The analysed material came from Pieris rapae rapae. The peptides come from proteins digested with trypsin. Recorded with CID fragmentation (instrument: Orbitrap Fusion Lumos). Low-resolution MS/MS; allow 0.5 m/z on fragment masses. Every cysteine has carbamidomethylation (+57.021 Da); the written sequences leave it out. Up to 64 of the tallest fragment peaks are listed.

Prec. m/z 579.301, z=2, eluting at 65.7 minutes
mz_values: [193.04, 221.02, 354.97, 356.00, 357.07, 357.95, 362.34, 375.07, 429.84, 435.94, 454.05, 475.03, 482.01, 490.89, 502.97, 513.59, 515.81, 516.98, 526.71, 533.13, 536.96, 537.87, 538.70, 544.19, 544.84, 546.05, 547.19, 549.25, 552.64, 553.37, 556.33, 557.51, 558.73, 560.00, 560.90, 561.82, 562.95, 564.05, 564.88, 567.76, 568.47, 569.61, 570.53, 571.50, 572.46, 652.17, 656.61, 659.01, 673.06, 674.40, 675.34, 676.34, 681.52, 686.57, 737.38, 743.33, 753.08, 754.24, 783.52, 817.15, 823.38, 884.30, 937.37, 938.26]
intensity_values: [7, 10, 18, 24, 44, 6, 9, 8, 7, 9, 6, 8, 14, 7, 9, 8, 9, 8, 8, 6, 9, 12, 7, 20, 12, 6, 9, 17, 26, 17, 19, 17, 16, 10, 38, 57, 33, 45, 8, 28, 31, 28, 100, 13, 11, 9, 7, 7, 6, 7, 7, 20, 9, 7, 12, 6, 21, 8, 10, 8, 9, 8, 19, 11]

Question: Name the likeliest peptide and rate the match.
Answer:
* GYGGFTSLTVR, near certain

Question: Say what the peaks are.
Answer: 193.04 -> a2; 221.02 -> b2; 357.07 -> y3-H2O; 357.95 -> y3-H2O M+1; 375.07 -> y3; 454.05 -> a5; 482.01 -> b5; 570.53 -> parent-H2O++; 652.17 -> b7-H2O; 676.34 -> y6; 823.38 -> y7; 884.30 -> b9; 937.37 -> y9; 938.26 -> y9 M+1

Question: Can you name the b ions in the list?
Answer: b2, b5 and b9.